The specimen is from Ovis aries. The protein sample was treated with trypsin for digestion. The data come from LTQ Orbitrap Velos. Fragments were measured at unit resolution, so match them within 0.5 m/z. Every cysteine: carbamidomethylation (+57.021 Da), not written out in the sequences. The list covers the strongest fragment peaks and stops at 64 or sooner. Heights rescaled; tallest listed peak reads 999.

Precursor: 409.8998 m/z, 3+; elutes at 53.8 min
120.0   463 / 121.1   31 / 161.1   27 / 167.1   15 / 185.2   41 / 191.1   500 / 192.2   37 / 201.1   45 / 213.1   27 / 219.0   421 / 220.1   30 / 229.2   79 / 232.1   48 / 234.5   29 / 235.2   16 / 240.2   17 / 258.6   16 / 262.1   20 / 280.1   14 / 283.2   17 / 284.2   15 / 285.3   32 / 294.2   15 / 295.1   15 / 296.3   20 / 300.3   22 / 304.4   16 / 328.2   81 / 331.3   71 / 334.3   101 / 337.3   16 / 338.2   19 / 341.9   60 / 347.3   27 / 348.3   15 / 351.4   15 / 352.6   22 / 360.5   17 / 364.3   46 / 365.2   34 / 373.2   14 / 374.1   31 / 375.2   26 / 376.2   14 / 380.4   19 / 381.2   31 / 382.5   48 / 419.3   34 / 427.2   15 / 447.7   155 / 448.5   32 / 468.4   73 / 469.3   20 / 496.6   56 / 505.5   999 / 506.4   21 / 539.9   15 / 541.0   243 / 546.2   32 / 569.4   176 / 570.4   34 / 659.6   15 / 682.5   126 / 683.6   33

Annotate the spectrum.
232.1 [y2 +GR] | 331.3 [y3 +V] | 468.4 [y4 +H] | 569.4 [y5 +T] | 285.3 [y5++] | 682.5 [y6 +L] | 341.9 [y6++] | 447.7 [y8++ +LV] | 505.5 [y9++ +D] | 541.0 [y10++ +A] | 219.0 [b2 +FA] | 334.3 [b3 +D] | 191.1 [a2] | 120.0 [immonium F] | 469.3 [y4 isotope] | 570.4 [y5 isotope] | 683.6 [y6 isotope]

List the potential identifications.
FADLVLTHVGR
Estimated probability: 0.99
Competing matches: n/a

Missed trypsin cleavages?
There are none.